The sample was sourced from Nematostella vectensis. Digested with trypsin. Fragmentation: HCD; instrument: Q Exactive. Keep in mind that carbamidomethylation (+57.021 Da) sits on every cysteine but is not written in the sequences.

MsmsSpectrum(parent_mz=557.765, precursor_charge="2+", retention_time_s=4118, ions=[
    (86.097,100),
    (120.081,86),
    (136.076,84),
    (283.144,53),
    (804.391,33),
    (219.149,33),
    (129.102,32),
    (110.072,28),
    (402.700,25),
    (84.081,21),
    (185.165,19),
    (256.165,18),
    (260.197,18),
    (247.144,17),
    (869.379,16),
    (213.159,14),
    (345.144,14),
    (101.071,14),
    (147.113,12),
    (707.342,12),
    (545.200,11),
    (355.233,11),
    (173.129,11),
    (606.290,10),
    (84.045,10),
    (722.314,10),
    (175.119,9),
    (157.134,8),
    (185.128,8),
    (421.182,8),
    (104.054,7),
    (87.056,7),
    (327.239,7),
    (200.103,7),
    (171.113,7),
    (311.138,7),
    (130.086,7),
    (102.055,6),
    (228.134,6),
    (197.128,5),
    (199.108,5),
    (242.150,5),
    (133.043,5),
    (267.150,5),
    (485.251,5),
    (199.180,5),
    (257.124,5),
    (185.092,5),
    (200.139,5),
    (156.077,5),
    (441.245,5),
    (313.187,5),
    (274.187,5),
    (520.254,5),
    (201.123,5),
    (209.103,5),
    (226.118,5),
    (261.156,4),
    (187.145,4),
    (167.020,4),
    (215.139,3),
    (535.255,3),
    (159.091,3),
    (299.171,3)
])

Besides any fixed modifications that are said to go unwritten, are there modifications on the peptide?
No.

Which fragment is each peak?
y1+ +K (147.11) | y2+ +L (260.20) | y4+ +CD (535.26) | y5+ +A (606.29) | y6+ +T (707.34) | y7+ +P (804.39) | y7++ (402.70) | b2+ +YF (311.14) | y1-H2O+ (129.10) | y1-NH3+ (130.09) | a2+ (283.14) | internal-PT-CO (171.11) | internal-PT (199.11) | internal-PTACD (545.20) | imm K-NH3 (84.08) | imm L/I (86.10) | imm F (120.08) | imm C(cam) (133.04) | imm Y (136.08)

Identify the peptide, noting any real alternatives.
YFPTACDLK [high, 99%]

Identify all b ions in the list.
b2.